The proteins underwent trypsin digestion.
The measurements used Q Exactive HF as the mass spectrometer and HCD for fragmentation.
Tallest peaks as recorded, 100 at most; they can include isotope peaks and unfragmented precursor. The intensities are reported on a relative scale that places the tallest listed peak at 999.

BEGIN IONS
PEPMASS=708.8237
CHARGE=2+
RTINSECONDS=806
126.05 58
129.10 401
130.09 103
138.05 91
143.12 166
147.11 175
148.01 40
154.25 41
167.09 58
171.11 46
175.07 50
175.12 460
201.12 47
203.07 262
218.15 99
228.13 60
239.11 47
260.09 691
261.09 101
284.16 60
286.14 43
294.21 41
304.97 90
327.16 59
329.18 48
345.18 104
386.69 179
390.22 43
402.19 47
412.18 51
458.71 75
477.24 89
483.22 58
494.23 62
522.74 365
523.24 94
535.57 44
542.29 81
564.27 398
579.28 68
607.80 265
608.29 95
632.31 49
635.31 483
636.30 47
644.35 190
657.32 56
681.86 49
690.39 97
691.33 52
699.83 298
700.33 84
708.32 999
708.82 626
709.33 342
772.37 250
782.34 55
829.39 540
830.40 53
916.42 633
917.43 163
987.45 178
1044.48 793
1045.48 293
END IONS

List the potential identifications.
SDGLGASGHASSTNR
Probability correct: 99%
Alternative assignments: none

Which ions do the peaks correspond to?
1044.48  y11
260.09  b3
916.42  y9
708.82  p++
829.39  y8
635.31  y6
175.12  y1
564.27  y5
522.74  y11++
709.33  p++ M+1
699.83  p-H2O++
1045.48  y11 M+1
607.80  y13++
203.07  b2
772.37  y7
386.69  y7++
987.45  y10
143.12  GL-CO internal
917.43  y9 M+1
261.09  b3 M+1
608.29  y13++ M+1
523.24  y11++ M+1
477.24  y4
700.33  p-H2O++ M+1
458.71  y9++
579.28  y12++
494.23  y10++
228.13  GLG internal
483.22  b6-H2O
782.34  b9
830.40  y8 M+1
412.18  b5-H2O
175.07  a2
329.18  LGAS internal
171.11  GL internal
286.14  DGL internal

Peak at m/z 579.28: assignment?
Peak at m/z 579.28, assigned y12++: the last 12 residues (LGASGHASSTNR), charge 2+.

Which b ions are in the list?
b2, b3 and b9.